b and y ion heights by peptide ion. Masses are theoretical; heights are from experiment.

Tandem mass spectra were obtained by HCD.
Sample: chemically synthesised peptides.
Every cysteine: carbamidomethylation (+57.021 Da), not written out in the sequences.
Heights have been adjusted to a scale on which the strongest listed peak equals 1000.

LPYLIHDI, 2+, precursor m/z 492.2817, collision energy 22
* (132.102,33) y1
* (211.144,97) b2
* (247.129,39) y2
* (369.221,21) b6^2+
* (374.207,35) b3
* (384.188,53) y3
* (387.213,43) y6^2+
* (426.734,95) b7^2+
* (435.740,1000) y7^2+
* (487.292,21) b4
* (497.272,58) y4
* (600.376,9) b5
* (610.356,71) y5
* (737.434,26) b6
* (773.419,239) y6
* (852.461,11) b7
* (870.472,194) y7

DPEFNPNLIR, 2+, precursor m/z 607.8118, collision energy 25
* (175.119,99) y1
* (213.087,246) b2
* (288.203,86) y2
* (306.695,49) y5^2+
* (342.130,620) b3
* (363.716,18) y6^2+
* (401.287,38) y3
* (489.198,237) b4
* (501.772,19) y8^2+
* (515.330,32) y4
* (550.298,310) y9^2+
* (603.241,323) b5
* (612.383,1000) y5
* (726.426,854) y6
* (814.337,9) b7
* (873.494,680) y7
* (927.421,30) b8
* (1002.537,251) y8
* (1040.505,23) b9

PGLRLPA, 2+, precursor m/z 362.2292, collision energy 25
* (155.081,72) b2
* (187.108,136) y2
* (212.637,14) b4^2+
* (268.166,8) b3
* (269.179,62) b5^2+
* (300.192,12) y3
* (317.705,55) b6^2+
* (424.267,62) b4
* (456.293,51) y4
* (537.351,127) b5
* (569.377,173) y5
* (626.398,1000) y6

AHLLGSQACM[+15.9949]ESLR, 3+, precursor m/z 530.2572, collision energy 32
* (175.119,359) y1
* (209.103,716) b2
* (288.203,149) y2
* (290.166,89) b6^2+
* (322.187,828) b3
* (326.160,101) y5^2+
* (354.195,129) b7^2+
* (375.235,620) y3
* (389.714,124) b8^2+
* (406.175,571) y6^2+
* (435.271,323) b4
* (441.694,133) y7^2+
* (469.729,16) b9^2+
* (492.293,453) b5
* (504.278,967) y4
* (549.239,11) y9^2+
* (579.325,411) b6
* (634.292,40) y11^2+
* (651.313,1000) y5
* (707.383,535) b7
* (759.364,27) y13^2+
* (778.421,426) b8
* (811.344,876) y6
* (882.381,495) y7
* (938.451,61) b9
* (1154.493,12) y10

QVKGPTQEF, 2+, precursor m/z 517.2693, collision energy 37
* (166.086,1000) y1
* (228.134,76) b2
* (295.129,18) y2
* (356.229,27) b3
* (403.706,31) y7^2+
* (413.251,19) b4
* (434.730,14) b8^2+
* (611.351,106) b6
* (621.288,18) y5
* (678.309,32) y6
* (739.410,43) b7
* (806.404,173) y7
* (868.452,17) b8
* (905.473,23) y8

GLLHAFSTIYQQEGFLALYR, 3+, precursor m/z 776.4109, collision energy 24
* (175.119,106) y1
* (338.182,245) y2
* (421.256,39) b4
* (451.266,263) y3
* (492.293,35) b5
* (522.303,409) y4
* (548.793,61) y9^2+
* (552.298,84) b10^2+
* (612.822,73) y10^2+
* (616.327,139) b11^2+
* (635.388,353) y5
* (639.361,93) b6
* (680.356,164) b12^2+
* (694.354,135) y11^2+
* (726.393,31) b7
* (744.878,244) b13^2+
* (773.388,92) b14^2+
* (782.456,177) y6
* (827.441,251) b8
* (839.477,1000) y7
* (846.923,70) b15^2+
* (903.465,67) b16^2+
* (938.983,47) b17^2+
* (940.525,666) b9
* (968.520,715) y8
* (1096.579,539) y9
* (1103.588,458) b10
* (1224.637,173) y10
* (1231.647,218) b11
* (1359.706,48) b12
* (1387.700,96) y11

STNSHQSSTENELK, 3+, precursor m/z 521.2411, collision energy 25
* (147.113,27) y1
* (189.087,199) b2
* (260.197,50) y2
* (316.666,7) y5^2+
* (328.143,14) b6^2+
* (367.190,22) y6^2+
* (371.659,18) b7^2+
* (389.239,4) y3
* (410.706,14) y7^2+
* (415.175,13) b8^2+
* (454.222,4) y8^2+
* (503.282,42) y4
* (518.251,12) y9^2+
* (527.221,13) b5
* (530.221,4) b10^2+
* (586.781,124) y10^2+
* (630.297,151) y11^2+
* (632.325,71) y5
* (651.763,8) b12^2+
* (655.279,13) b6
* (687.318,1000) y12^2+
* (733.373,106) y6
* (737.842,165) y13^2+
* (742.311,17) b7
* (820.405,64) y7
* (829.344,11) b8
* (907.437,57) y8
* (930.391,4) b9
* (1035.495,28) y9
* (1059.434,3) b10
* (1302.519,3) b12

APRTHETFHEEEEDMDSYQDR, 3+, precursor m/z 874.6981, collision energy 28
* (175.119,144) y1
* (325.198,39) b3
* (397.201,46) b7^2+
* (418.204,41) y3
* (539.265,450) b9^2+
* (581.268,47) y4
* (603.786,716) b10^2+
* (668.300,1000) y5
* (668.307,1000) b11^2+
* (692.347,145) b6
* (732.829,475) b12^2+
* (783.327,231) y6
* (793.395,52) b7
* (797.350,420) b13^2+
* (841.815,402) y13^2+
* (854.864,504) b14^2+
* (914.367,270) y7
* (915.350,181) y14^2+
* (920.384,165) b15^2+
* (940.464,307) b8
* (965.873,99) y15^2+
* (977.897,482) b16^2+
* (1029.394,334) y8
* (1030.395,138) y16^2+
* (1077.522,51) b9
* (1158.437,304) y9
* (1224.488,58) b20^2+
* (1287.479,257) y10
* (1416.522,221) y11
* (1545.565,128) y12

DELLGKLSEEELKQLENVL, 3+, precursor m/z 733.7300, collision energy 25
* (132.102,195) y1
* (231.170,208) y2
* (245.077,190) b2
* (345.213,49) y3
* (358.161,207) b3
* (471.245,86) b4
* (474.256,44) y4
* (528.266,19) b5
* (557.785,21) b10^2+
* (622.306,58) b11^2+
* (715.398,144) y6
* (769.445,37) b7
* (806.925,108) b14^2+
* (843.493,39) y7
* (856.477,88) b8
* (863.467,198) b15^2+
* (864.973,45) y15^2+
* (921.515,56) y16^2+
* (927.988,310) b16^2+
* (985.010,1000) b17^2+
* (985.520,779) b9
* (1034.544,186) b18^2+
* (1114.563,23) b10
* (1243.605,30) b11
* (1356.689,18) b12